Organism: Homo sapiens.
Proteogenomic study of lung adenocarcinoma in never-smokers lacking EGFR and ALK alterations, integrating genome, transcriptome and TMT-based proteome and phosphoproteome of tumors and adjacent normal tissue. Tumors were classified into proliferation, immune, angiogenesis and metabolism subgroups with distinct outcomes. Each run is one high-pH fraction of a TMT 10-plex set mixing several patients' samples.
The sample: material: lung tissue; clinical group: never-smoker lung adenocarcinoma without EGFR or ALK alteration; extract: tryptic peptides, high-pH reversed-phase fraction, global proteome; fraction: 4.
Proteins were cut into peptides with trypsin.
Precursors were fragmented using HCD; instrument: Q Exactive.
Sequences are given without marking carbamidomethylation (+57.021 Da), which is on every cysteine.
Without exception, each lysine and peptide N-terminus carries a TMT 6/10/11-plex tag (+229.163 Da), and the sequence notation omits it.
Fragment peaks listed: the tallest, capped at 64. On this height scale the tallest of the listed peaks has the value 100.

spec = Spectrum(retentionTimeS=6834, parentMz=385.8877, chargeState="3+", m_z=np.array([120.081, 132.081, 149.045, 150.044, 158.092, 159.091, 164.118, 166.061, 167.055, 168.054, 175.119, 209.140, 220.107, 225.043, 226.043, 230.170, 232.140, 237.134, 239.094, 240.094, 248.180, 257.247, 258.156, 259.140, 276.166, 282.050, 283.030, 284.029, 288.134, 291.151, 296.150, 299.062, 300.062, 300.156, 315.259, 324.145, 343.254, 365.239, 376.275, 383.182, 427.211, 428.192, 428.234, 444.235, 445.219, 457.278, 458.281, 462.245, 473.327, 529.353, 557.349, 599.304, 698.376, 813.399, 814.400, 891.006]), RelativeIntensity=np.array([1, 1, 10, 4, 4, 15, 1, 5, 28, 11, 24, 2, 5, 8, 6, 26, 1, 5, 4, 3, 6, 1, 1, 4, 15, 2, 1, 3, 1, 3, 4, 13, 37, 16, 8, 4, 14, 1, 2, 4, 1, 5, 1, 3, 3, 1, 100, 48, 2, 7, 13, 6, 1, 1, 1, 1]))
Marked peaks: {"y1 +R": 175.119, "y2 +T": 276.166, "y3 +W": 462.245, "y4 +H": 599.304, "y4^2": 300.156, "y5 +V": 698.376, "y6 +D": 813.399, "b1 +I": 343.254, "b2 +D": 458.281, "b3 +V": 557.349, "y1-NH3": 158.092, "y2-H2O": 258.156, "y2-NH3": 259.140, "y3-H2O": 444.235, "y3-NH3": 445.219, "y4-H2O^2": 291.151, "a1": 315.259, "a3": 529.353, "internal-VH-CO": 209.140, "internal-VH": 237.134, "internal-WT": 288.134, "internal-HW-CO": 296.150, "internal-HW": 324.145, "imm(W)": 159.091, "intact tag": 230.170, "y6 isotope": 814.400}
Call: IDVHWTR
Reliability: very high
PTMs: only the fixed ones
Chemical formula: C50[13C]4H83N14[15N]O13
Theoretical neutral mass: 1154.6399 Da
Precursor error: +1.2 ppm
Share of listed intensity explained: 66%
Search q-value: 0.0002
Protein's organism: Homo sapiens